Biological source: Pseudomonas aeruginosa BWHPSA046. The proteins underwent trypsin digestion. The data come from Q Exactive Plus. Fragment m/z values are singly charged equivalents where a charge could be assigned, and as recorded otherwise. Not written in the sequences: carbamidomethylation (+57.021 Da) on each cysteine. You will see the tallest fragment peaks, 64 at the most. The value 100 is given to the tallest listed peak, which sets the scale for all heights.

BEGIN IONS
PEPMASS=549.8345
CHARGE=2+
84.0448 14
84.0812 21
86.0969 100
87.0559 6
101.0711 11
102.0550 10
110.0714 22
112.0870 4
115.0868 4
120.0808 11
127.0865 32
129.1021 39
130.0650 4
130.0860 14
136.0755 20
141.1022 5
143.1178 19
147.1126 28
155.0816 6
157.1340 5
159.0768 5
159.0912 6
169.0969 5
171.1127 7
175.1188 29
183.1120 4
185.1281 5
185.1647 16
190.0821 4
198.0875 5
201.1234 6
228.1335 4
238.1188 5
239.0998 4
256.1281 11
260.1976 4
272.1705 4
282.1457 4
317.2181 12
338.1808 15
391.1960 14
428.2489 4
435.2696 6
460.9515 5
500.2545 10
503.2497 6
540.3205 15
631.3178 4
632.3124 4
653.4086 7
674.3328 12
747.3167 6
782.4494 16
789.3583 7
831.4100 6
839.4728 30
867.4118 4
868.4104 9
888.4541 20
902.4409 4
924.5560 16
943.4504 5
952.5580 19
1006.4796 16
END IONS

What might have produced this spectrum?
1) RALQAIEGLK, 0.99

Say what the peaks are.
86.0969 = imm(L/I), 129.1021 = y1-H2O, 839.4728 = b8, 147.1126 = y1, 84.0812 = imm(K-NH3), 952.5580 = b9, 782.4494 = b7, 924.5560 = y9-H2O, 540.3205 = b5, 84.0448 = imm(E-H2O), 130.0860 = y1-NH3, 317.2181 = y3, 101.0711 = imm(Q), 102.0550 = imm(E), 653.4086 = b6, 428.2489 = y4-H2O, 260.1976 = y2, 112.0870 = imm(R-NH3)

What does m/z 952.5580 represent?
The ion at m/z 952.5580 is b9, corresponding to the first 9 residues (RALQAIEGL), charge 1+.